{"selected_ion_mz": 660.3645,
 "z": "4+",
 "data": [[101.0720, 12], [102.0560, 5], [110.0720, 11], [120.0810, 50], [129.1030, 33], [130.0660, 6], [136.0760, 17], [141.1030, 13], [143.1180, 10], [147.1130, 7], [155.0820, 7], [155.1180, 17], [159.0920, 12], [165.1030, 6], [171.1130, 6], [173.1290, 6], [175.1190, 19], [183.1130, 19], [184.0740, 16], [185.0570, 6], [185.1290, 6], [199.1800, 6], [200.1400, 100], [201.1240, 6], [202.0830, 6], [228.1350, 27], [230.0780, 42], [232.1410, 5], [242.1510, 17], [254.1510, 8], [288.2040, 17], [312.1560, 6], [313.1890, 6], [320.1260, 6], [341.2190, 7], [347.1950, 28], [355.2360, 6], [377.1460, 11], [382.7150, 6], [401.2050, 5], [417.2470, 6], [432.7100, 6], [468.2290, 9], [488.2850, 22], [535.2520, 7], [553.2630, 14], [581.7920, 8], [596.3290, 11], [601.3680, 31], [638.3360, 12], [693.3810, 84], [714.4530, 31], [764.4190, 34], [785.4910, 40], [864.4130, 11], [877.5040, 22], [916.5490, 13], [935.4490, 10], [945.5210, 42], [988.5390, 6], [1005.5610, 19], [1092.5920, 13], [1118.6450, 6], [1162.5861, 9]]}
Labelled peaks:
mz,ion
175.1190,y(1)
232.1410,y(2)
596.3290,y(6)
693.3810,y(7)
347.1950,y(7)++
764.4190,y(8)
382.7150,y(8)++
877.5040,y(9)
1005.5610,y(10)
1118.6450,y(11)
228.1350,b(2)
988.5390,y(10)-NH3
1162.5861,b(12)-H2O
200.1400,a(2)
254.1510,internal PGV
312.1560,internal PVD
313.1890,internal QLA
341.2190,internal LNL
355.2360,internal LLQ
101.0720,Imm-Q
102.0560,Imm-E
110.0720,Imm-H
Likeliest peptide: NIPGVETSPVDALNLLQLAPGGHLGR
Estimated confidence: 0.90
Precursor error: +1.9 ppm; Share of listed intensity explained: 41%; Bond coverage: 9 of 25; Source protein: 60S ribosomal protein L4-A (NCU03757, Q1K7B7); Residues: 226-251; Species: Neurospora crassa

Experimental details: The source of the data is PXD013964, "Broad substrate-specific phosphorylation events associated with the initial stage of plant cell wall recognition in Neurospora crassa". In terms of species, the sample is from Neurospora crassa. Sample conditions: strain: FGSC 2489; genotype: wild type; medium: Vogel's salts, pre-grown on 2% sucrose; treatment: cellobiose; dose: 0.5%; time: 2 minute. Peptides were generated by digestion with trypsin. Recorded on Q Exactive.